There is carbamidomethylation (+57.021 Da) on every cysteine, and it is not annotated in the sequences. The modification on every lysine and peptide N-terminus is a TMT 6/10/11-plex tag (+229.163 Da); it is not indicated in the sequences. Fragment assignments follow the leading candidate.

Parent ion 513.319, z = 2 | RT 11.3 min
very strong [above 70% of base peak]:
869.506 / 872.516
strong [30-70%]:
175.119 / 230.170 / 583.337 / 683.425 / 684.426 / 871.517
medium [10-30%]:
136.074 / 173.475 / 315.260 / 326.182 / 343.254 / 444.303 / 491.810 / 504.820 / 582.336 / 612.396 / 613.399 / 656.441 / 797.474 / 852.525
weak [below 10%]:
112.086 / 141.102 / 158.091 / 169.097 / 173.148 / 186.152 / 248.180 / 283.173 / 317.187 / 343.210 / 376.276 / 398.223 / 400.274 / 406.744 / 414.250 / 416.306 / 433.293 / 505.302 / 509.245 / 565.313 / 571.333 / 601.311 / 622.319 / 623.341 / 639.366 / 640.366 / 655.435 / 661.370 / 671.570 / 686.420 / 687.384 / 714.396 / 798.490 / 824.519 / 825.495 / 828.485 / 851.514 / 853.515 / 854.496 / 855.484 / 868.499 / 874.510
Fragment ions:
- 112.086: imm R-NH3
- 158.091: y1-NH3+
- 175.119: y1+
- 230.170: cleaved tag
- 315.260: a1+
- 326.182: y3-NH3+
- 343.210: y3+
- 343.254: b1+
- 414.250: y4+
- 416.306: a2+
- 444.303: b2+
- 565.313: y6-NH3+
- 582.336: y6+
- 612.396: b4+
- 655.435: a5+
- 683.425: b5+
- 851.514: b7+
Match: LTPAAPAR (0.95)
Modified residues: only the fixed ones
Chemical formula: C43[13C]4H81N12[15N]O12
Monoisotopic mass: 1024.6232 Da
Intensity explained: 31%
Bond coverage: 5 of 7
Protein: phosphoribosylglycinamide formyltransferase 1 (CHLRE_12g550700v5, A0A2K3D664)
Residues: 82-89
Taxon: Chlamydomonas reinhardtii
Neutral mass: 1024.623 Da
Residues whose order the peaks leave open: P3-A4, P6-A7

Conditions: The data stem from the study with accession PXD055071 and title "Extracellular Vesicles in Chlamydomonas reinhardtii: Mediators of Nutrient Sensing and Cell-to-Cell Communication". The sample was taken from Chlamydomonas reinhardtii. Conditions of this sample: material: extracellular vesicles from culture medium. Digested with trypsin. Data were collected with HCD fragmentation on Orbitrap Fusion.